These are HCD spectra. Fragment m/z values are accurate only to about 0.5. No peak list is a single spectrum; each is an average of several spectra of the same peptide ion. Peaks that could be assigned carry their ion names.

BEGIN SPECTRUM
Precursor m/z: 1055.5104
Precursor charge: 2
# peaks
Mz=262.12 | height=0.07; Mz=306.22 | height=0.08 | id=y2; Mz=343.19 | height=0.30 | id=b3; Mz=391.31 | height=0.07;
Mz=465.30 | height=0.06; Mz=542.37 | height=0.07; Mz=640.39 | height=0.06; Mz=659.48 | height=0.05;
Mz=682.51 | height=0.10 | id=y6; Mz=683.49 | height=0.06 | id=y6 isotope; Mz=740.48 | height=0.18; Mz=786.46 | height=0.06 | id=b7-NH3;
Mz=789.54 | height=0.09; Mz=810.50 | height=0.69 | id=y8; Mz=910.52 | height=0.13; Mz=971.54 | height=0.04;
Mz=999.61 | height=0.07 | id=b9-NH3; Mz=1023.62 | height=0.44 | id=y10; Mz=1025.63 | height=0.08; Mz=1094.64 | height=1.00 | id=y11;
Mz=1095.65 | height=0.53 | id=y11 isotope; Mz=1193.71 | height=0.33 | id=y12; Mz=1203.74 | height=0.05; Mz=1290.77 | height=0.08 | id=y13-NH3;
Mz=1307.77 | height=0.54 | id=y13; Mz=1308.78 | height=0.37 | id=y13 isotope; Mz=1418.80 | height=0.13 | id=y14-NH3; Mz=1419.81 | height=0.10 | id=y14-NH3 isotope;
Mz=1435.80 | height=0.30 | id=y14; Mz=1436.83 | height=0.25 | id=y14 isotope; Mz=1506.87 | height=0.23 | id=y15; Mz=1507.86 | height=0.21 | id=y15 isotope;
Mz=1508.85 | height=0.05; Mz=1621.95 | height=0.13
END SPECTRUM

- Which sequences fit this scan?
  VQDFNAQNVANVAGAFASMR - very high, 99%